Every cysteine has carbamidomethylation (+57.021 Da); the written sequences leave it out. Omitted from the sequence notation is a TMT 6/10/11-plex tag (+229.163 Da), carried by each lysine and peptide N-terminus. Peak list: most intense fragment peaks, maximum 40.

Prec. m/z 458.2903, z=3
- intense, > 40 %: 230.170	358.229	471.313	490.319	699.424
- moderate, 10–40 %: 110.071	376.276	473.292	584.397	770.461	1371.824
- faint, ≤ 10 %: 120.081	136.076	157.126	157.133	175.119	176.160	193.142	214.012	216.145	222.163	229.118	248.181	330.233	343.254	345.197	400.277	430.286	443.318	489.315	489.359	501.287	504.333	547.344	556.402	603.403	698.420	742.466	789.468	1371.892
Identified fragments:
mz,ion
229.118,internal ID
230.170,cleaved tag
330.233,a_1
358.229,b_1
376.276,y_1
443.318,a_2
471.313,b_2
473.292,y_2-NH3
490.319,y_2
556.402,a_3
584.397,b_3
603.403,y_3
699.424,b_4
742.466,a_5
770.461,b_5
789.468,y_5
Putative IDs:
  QIIDAINK (near certain)
Modified residues: only the fixed ones
Elemental formula: C56[13C]8H111N13[15N]2O17
Monoisotopic mass: 1371.8491 Da
Bond coverage: 7 of 7
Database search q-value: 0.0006
From protein: Collagen alpha-3(VI) chain (COL6A3, P12111)
Location: 1701-1708
Organism: Homo sapiens

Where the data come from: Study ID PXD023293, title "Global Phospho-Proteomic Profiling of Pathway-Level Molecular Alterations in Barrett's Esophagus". Sample: Homo sapiens. Sample conditions: material: esophageal biopsy; multiplexed: Barrett's esophagus, paired adjacent normal and non-Barrett's control biopsies. The protease used was trypsin. Spectra from Q Exactive HF-X. Peaks come from MaxQuant's processed lists, in which most multiply charged fragments are given as 1+.